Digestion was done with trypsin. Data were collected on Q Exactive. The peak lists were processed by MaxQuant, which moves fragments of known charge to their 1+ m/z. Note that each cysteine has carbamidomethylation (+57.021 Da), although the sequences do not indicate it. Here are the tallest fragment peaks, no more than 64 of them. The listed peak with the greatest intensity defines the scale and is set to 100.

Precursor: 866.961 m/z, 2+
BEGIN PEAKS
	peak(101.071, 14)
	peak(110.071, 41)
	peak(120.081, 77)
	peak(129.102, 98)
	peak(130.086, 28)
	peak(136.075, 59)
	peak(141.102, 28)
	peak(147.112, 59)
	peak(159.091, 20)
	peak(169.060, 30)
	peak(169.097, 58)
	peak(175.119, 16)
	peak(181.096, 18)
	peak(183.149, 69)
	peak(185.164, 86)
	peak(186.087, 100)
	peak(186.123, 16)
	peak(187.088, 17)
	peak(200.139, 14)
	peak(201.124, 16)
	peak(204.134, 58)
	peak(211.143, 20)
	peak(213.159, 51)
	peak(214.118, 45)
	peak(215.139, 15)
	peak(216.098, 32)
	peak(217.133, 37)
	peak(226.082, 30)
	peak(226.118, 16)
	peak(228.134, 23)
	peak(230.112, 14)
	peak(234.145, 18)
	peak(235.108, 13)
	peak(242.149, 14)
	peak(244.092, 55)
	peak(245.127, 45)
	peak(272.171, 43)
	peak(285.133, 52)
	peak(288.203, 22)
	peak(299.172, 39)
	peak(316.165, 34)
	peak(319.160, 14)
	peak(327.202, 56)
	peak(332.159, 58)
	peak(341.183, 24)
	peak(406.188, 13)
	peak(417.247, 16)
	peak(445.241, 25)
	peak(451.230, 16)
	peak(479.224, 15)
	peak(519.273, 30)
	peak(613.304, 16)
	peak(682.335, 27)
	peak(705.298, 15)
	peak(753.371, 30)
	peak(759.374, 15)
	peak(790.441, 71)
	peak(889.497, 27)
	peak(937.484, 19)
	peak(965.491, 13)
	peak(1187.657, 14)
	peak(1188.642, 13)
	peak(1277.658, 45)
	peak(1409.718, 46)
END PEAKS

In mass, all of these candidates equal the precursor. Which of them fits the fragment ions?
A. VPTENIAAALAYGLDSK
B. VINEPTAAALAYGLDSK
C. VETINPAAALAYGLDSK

VINEPTAAALAYGLDSK, choice B.

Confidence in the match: confident
Annotated peaks: 129.10 y1-H2O; 185.16 a2; 136.08 immonium Y; 147.11 y1; 327.20 b3; 213.16 b2; 1277.66 y13; 214.12 int AAA; 753.37 y7; 519.27 y5; 130.09 y1-NH3; 682.34 y6; 937.48 y9; 234.15 y2